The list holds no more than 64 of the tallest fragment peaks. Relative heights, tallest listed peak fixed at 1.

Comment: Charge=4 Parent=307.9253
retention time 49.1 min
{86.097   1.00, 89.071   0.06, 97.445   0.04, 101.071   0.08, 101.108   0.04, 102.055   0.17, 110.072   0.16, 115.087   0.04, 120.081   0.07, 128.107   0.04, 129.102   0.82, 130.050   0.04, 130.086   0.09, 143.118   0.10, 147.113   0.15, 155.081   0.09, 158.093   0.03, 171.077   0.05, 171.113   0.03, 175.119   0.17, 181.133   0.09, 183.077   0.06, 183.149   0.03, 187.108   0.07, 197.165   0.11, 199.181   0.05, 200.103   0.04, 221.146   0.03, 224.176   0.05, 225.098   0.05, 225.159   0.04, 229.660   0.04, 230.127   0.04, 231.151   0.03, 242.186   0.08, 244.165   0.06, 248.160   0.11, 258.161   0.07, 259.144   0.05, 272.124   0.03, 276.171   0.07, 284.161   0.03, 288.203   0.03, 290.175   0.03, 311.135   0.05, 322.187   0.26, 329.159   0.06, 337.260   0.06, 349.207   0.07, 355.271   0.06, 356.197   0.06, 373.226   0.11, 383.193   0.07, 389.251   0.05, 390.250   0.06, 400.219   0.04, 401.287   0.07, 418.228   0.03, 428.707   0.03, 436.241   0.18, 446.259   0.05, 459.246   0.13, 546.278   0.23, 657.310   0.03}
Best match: KLLEAQSHFR, probability 99%
PTMs: none
Elemental formula: C55H89N17O15
Mass error: -0.3 ppm
Matched intensity: 46%
Backbone bonds with an ion: 6 of 9
Source protein: Spectrin alpha chain, non-erythrocytic 1 (Sptan1, P16546)
Protein positions: 2078-2087
Species: Mus musculus
Fragment annotation:
m/z 175.119: y1 +R
m/z 322.187: y2 +F
m/z 459.246: y3 +H
m/z 230.127: y3²⁺
m/z 546.278: y4 +S
m/z 242.186: b2 +KL
m/z 355.271: b3 +L
m/z 158.093: y1-NH3
m/z 657.310: y5-NH3
m/z 329.159: y5-NH3²⁺
m/z 428.707: y7-H2O²⁺
m/z 224.176: b2-H2O
m/z 225.159: b2-NH3
m/z 337.260: b3-H2O
m/z 101.108: a1
m/z 200.103: internal AQ
m/z 225.098: internal SH
m/z 86.097: immonium L/I
m/z 101.071: immonium Q
m/z 102.055: immonium E
m/z 110.072: immonium H
m/z 120.081: immonium F

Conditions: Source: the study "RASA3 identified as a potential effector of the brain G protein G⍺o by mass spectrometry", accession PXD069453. Sample from Mus musculus. enzyme=trypsin. The instrument in this experiment was Q Exactive Plus; ions were fragmented by HCD.